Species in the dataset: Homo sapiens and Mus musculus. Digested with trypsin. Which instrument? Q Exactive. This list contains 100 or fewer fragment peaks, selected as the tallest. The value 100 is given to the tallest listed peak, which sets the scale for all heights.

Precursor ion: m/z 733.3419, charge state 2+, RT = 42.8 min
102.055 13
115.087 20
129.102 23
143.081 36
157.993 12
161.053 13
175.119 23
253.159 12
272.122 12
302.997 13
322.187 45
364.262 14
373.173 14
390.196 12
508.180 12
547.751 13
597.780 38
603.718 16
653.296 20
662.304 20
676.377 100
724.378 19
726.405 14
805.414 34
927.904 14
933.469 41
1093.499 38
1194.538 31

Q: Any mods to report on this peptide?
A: Yes, report carbamidomethylation on C5.

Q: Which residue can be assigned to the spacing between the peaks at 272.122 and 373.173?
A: The gap is 101.051, which matches threonine (T), residue mass 101.048.

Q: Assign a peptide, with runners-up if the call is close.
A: AAETC(cam)QEPKEFR [0.99]

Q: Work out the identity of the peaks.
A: y1 +R (175.12) | y2 +F (322.19) | y5 +PKE (676.38) | y6 +E (805.41) | y7 +Q (933.47) | y8 +C(cam) (1093.50) | y9 +T (1194.54) | y9^2 (597.78) | y10^2 +E (662.30) | b2 +AA (143.08) | b3 +E (272.12) | b4 +T (373.17) | y10-18^2 (653.30) | a2 (115.09) | immonium E (102.06)

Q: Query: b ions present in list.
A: b2, b3 and b4.

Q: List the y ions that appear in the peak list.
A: y1, y2, y5, y6, y7, y8, y9 and y10.

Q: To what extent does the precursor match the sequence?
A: We calculate m/z 733.3406, so the error is +1.7 ppm.

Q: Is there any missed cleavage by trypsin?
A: 1 altogether: after K9.